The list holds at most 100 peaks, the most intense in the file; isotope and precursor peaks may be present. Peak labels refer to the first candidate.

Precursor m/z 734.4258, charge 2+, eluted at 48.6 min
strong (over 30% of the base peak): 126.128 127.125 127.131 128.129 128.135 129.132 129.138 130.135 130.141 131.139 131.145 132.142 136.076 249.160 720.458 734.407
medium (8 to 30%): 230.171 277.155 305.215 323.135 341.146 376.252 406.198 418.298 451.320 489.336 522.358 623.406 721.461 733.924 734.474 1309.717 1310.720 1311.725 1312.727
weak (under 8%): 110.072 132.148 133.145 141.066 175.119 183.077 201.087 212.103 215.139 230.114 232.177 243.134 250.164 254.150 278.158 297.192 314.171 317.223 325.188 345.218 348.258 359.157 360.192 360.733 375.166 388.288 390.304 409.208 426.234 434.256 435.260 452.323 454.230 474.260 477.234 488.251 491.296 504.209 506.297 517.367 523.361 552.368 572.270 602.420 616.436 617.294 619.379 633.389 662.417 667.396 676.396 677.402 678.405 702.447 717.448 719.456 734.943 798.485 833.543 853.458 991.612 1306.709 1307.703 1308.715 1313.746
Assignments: 126.128: reporter, 127.125: reporter, 127.131: reporter, 128.129: reporter, 128.135: reporter, 129.132: reporter, 129.138: reporter, 130.135: reporter, 130.141: reporter, 131.139: reporter, 131.145: reporter, 132.142: reporter, 132.148: reporter, 133.145: reporter, 136.076: imm(Y), 183.077: internal EA-H2O, 201.087: internal EA, 212.103: internal AGT-H2O, 215.139: internal TL, 230.114: internal AGT, 243.134: internal LE, 249.160: a(2), 250.164: a(2) isotope, 277.155: b(2), 278.158: b(2) isotope, 305.215: whole tag, 314.171: internal LEA, 359.157: internal EAGT, 406.198: b(3), 451.320: y(1), 452.323: y(1) isotope, 477.234: b(4), 522.358: y(2), 523.361: y(2) isotope, 617.294: b(6)-H2O, 623.406: y(3), 702.447: y(4)-H2O, 720.458: y(4), 721.461: y(4) isotope, 833.543: y(5), 991.612: y(7)
Putative IDs:
* YLEAGTLPTAK(tmtpro), secure
Calculated mass: 1466.8305 Da; Error: +4.4 ppm; Cleavages seen: 8 of 10; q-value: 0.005; Stretches of unproven order: Y1-L2, G5-T6

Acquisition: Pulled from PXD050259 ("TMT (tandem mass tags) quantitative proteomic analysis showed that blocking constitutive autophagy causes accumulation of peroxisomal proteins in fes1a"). The biological source of the sample is Arabidopsis thaliana. Conditions of this sample: material: seedlings; medium: MS solid medium. The protease used was trypsin. Instrument used: Q Exactive HF. Fragmentation used: HCD.